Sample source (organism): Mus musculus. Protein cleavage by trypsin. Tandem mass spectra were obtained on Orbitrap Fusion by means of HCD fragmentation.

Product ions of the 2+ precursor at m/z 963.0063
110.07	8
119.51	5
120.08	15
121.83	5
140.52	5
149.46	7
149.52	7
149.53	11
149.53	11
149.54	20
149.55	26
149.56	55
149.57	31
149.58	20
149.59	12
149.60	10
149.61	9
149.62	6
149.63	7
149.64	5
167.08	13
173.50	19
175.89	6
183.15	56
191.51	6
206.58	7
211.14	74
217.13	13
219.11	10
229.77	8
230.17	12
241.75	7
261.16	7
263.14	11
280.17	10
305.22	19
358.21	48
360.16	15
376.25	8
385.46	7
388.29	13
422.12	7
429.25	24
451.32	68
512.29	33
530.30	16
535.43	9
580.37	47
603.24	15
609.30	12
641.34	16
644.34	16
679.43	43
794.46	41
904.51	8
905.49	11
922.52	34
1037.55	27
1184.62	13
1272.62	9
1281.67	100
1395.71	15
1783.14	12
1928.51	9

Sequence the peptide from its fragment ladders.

Precursor m/z 963.0063 at 2+ works out to 1923.998 Da neutral mass.

y ladder, starting at 19.018 for water plus a proton, read from the C-terminus:
y1 451.32: +432.30 = K(+304.21)
y2 580.37: +129.05 = E
y3 679.43: +99.06 = V
y4 794.46: +115.03 = D
y5 922.52: +128.06 = Q
y6 1037.55: +115.03 = D
y7 1184.62: +147.07 = F
y8 1281.67: +97.05 = P
y9 1395.71: +114.04 = N
Going from the last y ion to the whole peptide (MH+): 529.30 = unidentified residues

With a proton (1.007) as the starting point, the b ladder from the N-terminus reads:
b2 211.14: +210.13 = possibly L/I + P
b3 358.21: +147.07 = F
b4 429.25: +71.04 = A
b5 530.30: +101.05 = T
b6 644.34: +114.04 = N

So far the sequence reads {210.13}FATNPFDQDVEK[TMTpro], with masses in place of the unread parts.

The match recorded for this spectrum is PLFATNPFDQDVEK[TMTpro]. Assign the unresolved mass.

210.13: PL, 210.137 by calculation
Calculated mass 1923.990 Da; observed 1923.998 Da.

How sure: 0.99
Peak assignments:
120.08: immonium F
183.15: a2
211.14: b2
219.11: FA internal
261.16: LF internal
305.22: whole tag
358.21: b3
360.16: PFD internal
429.25: b4
451.32: y1
512.29: b5-H2O
530.30: b5
580.37: y2
603.24: PFDQD internal
641.34: y8++
644.34: b6
679.43: y3
794.46: y4
904.51: y5-H2O
905.49: y5-NH3
922.52: y5
1037.55: y6
1184.62: y7
1281.67: y8
1395.71: y9